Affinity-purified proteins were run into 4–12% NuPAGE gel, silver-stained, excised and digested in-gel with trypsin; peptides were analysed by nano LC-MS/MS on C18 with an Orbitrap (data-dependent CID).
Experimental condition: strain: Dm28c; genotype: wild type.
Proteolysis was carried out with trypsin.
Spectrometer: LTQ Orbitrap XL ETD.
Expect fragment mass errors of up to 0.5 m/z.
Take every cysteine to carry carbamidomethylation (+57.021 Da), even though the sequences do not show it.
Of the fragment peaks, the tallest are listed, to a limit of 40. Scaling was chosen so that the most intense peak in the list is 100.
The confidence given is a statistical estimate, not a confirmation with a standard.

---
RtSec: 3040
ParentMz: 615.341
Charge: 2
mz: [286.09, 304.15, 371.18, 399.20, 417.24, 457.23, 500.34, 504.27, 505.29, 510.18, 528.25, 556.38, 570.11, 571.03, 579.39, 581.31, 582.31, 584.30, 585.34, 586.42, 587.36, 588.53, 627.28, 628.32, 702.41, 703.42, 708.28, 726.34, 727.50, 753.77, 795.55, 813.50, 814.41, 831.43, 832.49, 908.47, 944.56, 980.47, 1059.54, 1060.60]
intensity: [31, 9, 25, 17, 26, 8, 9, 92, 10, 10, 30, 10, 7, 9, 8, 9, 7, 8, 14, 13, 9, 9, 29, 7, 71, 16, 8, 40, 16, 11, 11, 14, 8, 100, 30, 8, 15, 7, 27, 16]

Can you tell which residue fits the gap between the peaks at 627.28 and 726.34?
The difference is 99.06, which corresponds to valine (V), residue mass 99.07.

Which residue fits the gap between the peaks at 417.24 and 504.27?
Gap 87.03: serine (S), residue mass 87.03.

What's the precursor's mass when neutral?
Subtract 1.00728 from the m/z and multiply the result by 2: 1228.667 Da.

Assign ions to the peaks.
831.43 y7; 504.27 y4; 702.41 y6; 726.34 b7; 286.09 b3; 528.25 b5; 832.49 y7 isotope; 627.28 b6; 1059.54 y9; 417.24 y3; 371.18 a4; 399.20 b4; 1060.60 y9 isotope; 703.42 y6 isotope; 727.50 b7 isotope; 944.56 y8; 585.34 y5-18; 813.50 b8; 510.18 b5-18; 505.29 y4 isotope; 304.15 y2; 908.47 b9-18; 708.28 b7-18; 628.32 b6 isotope

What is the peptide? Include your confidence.
1. VADIEVVSLER | 99%